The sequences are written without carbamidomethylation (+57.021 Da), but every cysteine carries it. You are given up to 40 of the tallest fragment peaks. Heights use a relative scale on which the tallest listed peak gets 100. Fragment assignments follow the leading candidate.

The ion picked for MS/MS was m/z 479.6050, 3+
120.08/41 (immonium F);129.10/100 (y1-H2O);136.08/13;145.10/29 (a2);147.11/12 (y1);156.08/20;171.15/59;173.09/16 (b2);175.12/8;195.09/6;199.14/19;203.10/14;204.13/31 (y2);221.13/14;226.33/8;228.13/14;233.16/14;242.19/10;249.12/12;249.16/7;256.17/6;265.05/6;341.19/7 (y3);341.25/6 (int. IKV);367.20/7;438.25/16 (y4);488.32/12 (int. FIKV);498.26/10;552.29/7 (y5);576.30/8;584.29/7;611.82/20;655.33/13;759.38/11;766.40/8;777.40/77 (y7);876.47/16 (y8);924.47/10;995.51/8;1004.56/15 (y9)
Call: ATFIKVPQNPHGK (confidence 0.99)
Modified residues: none
Molecular formula: C66H105N19O17
Calculated mass: 1435.7936 Da
Share of listed intensity explained: 54%
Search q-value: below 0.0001
Residues the ladder does not order: A1-T2, F3-I4, P7-Q8

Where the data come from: The sample comes from Rattus norvegicus. Experimental condition: strain: Brown Norway; material: visual cortex. Enzyme: trypsin. Data were collected on Orbitrap Exploris 480.